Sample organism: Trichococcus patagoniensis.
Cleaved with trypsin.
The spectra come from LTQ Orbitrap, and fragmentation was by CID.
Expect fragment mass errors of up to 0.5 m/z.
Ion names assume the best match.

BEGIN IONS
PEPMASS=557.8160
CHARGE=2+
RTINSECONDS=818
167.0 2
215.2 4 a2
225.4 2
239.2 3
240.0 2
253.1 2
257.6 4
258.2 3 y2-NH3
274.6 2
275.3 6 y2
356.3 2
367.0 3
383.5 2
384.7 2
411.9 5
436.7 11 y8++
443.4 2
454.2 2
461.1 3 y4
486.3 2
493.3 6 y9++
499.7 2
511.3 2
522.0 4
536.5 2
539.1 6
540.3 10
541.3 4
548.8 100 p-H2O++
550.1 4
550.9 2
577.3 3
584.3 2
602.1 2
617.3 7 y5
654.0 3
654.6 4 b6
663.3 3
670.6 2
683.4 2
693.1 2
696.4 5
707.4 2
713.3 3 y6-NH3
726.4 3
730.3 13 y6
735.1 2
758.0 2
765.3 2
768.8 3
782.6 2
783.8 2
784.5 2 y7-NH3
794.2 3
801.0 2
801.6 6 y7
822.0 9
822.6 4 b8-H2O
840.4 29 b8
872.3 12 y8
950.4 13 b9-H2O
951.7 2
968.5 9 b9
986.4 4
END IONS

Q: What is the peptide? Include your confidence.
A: ELAAIRGEQK - 0.99

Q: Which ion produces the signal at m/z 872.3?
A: m/z 872.3 = y8; the last 8 residues (AAIRGEQK), charge 1+.

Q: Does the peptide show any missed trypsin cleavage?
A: Yes, 1: after R6.

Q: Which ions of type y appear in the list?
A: y2, y4, y5, y6, y7, y8 and y9.